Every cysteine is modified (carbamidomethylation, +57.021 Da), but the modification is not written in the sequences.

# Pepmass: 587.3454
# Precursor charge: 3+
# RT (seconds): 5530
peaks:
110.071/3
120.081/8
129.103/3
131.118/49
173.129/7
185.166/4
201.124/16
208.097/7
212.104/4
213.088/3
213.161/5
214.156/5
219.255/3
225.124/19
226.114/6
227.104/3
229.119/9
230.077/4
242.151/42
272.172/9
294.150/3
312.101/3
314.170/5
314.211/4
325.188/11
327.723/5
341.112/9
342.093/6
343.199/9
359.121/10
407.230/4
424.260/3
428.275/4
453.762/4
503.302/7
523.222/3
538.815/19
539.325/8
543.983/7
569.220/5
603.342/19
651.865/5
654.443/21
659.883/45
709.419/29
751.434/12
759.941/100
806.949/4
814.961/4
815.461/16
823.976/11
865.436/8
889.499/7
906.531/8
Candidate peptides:
- LQTVLEAVHDLLRPR (0.99)
Molecular formula: C78H134N24O22
Theoretical neutral mass: 1759.0105 Da
Share of listed intensity explained: 73%
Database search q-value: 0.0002
Protein match: Beta-parvin (PARVB, Q9HBI1)
Residues: 149-163
Protein's organism: Homo sapiens
Observed mass: 1759.014 Da
Labelled peaks: 272.172 -> y2; 428.275 -> y3; 654.443 -> y5; 327.723 -> y5^2; 906.531 -> y7; 453.762 -> y7^2; 503.302 -> y8^2; 538.815 -> y9^2; 603.342 -> y10^2; 659.883 -> y11^2; 709.419 -> y12^2; 759.941 -> y13^2; 823.976 -> y14^2; 242.151 -> b2; 343.199 -> b3; 889.499 -> y7-17; 751.434 -> y13-17^2; 814.961 -> y14-18^2; 815.461 -> y14-17^2; 225.124 -> b2-17; 325.188 -> b3-18; 424.260 -> b4-18; 214.156 -> a2; 173.129 -> internal-TV-28; 185.166 -> internal-VL-28; 201.124 -> internal-TV; 213.161 -> internal-VL; 229.119 -> internal-DL; 314.170 -> internal-LEA; 110.071 -> imm H

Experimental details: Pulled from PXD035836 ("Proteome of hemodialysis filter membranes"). Source species: Homo sapiens. Conditions of this sample: material: hemodialysis membrane eluate; clinical group: end stage renal disease; treatment: hemodialysis; extract: chaotropic buffer elution; time: day 5; method: Orbitrap Exploris 480 with FAIMS. The digesting enzyme was trypsin. Method used for fragmentation: HCD.